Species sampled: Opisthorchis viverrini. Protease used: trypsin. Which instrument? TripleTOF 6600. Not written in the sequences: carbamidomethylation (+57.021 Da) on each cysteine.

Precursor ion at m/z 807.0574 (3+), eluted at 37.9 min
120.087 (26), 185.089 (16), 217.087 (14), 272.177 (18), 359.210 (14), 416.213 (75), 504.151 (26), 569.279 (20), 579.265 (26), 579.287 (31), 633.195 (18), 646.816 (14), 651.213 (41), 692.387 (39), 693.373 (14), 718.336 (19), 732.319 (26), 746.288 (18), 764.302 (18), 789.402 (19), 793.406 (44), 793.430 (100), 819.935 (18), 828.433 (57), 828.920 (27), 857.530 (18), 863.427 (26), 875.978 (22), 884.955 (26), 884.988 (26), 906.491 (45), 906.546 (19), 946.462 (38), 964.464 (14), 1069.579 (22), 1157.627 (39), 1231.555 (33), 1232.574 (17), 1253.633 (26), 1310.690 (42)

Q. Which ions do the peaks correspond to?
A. y2 +PR at 272.177, y3 +S at 359.210, y5 +YG at 579.287, y7 +TL at 793.430, y8 +I at 906.491, y9 +Y at 1069.579, y11 +PS at 1253.633, y12 +G at 1310.690, y15^2+ +PTF at 828.433, y16^2+ +L at 884.955, b5 at 504.151, b6 +F at 651.213, b7 +L at 764.302, y16-H2O^2+ at 875.978, b7-H2O at 746.288

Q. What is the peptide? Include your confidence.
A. DESDGFLPTFGPSYITLYGSPR [very strong]